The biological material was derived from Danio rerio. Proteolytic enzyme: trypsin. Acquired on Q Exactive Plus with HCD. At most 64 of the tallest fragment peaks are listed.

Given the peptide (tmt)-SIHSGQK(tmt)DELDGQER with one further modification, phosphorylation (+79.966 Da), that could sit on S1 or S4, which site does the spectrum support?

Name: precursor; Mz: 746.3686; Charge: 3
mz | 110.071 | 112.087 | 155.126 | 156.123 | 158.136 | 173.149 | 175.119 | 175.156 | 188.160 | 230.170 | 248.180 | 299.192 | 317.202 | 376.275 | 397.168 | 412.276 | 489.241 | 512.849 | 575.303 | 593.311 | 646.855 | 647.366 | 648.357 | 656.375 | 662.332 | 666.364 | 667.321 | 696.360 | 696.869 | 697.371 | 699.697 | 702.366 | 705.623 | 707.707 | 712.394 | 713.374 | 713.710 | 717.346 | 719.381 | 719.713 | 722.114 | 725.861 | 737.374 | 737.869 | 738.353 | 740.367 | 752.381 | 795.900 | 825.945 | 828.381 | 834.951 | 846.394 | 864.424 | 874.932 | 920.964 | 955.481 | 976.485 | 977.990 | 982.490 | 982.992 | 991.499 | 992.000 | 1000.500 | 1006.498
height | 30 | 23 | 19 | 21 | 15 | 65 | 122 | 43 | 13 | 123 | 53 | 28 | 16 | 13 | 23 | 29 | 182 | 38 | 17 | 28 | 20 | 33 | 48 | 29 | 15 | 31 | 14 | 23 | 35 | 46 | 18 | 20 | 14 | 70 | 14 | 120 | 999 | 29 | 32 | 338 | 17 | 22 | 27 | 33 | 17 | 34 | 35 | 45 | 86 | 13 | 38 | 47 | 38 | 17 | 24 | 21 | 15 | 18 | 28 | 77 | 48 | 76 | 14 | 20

Take y12^2+ at 795.900, y13^2+ at 864.424 and y14^2+ at 920.964: this evidence fits S1 and not S4. The modified residue is S1: (tmt)-S(ph)IHSGQK(tmt)DELDGQER.

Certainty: 98%
Peak assignments:
m/z 175.119: y1
m/z 489.241: y4
m/z 717.346: y6
m/z 846.394: y7
m/z 752.381: y11^2+
m/z 795.900: y12^2+
m/z 864.424: y13^2+
m/z 920.964: y14^2+
m/z 397.168: b1
m/z 696.360: b8^2+
m/z 874.932: b11^2+
m/z 828.381: y7-H2O
m/z 412.276: b2-H3PO4
m/z 647.366: b8-H3PO4^2+
m/z 825.945: b11-H3PO4^2+
m/z 713.710: precursor-H3PO4^3+
m/z 740.367: precursor-H2O^3+
m/z 110.071: immonium H
m/z 112.087: immonium R-NH3
m/z 230.170: whole tag